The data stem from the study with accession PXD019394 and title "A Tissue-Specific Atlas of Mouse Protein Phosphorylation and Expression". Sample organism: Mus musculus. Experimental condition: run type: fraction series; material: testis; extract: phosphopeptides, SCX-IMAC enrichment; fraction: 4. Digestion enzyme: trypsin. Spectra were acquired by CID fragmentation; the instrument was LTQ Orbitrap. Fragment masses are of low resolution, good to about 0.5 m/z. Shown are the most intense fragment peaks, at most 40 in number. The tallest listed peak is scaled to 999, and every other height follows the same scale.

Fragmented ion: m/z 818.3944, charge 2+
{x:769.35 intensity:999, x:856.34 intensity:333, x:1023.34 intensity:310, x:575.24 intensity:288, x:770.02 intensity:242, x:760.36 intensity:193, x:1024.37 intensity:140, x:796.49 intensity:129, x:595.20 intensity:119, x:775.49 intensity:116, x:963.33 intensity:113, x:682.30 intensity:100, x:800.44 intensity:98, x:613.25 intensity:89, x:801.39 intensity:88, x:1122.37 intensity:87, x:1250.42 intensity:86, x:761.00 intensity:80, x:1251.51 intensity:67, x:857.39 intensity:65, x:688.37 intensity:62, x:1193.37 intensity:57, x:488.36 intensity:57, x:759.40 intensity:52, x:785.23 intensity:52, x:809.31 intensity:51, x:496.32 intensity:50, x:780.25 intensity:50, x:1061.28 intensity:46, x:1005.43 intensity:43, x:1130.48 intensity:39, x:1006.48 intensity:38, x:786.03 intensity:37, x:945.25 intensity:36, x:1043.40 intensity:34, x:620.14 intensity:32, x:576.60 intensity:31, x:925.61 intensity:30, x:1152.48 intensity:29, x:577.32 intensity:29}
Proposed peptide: AGGSLGAVS(ph)PALSGGQAR
Confidence in the match: 0.99
Molecular formula: C64H111N22O26P | Monoisotopic mass: 1634.7777 Da | Share of listed intensity explained: 70% | Backbone bonds with an ion: 9 of 17 | Specificity: one end was not made by the enzyme | Residues the ladder does not order: A1-L5, G14-R18
Explained peaks:
* 488.36 = y5
* 496.32 = b7-H2O
* 575.24 = y6
* 595.20 = b8-H2O
* 613.25 = b8
* 682.30 = b9-H3PO4 or y14(2+)
* 688.37 = y7
* 759.40 = y8
* 769.35 = parent-H3PO4(2+)
* 780.25 = b9
* 809.31 = parent-H2O(2+)
* 856.34 = y9
* 857.39 = y9 M+1
* 963.33 = b12-H3PO4
* 1005.43 = y10-H2O
* 1023.34 = y10
* 1043.40 = b12-H2O
* 1061.28 = b12
* 1122.37 = y11
* 1130.48 = b13-H2O
* 1152.48 = y13-H3PO4
* 1193.37 = y12
* 1250.42 = y13
* 1251.51 = y13 M+1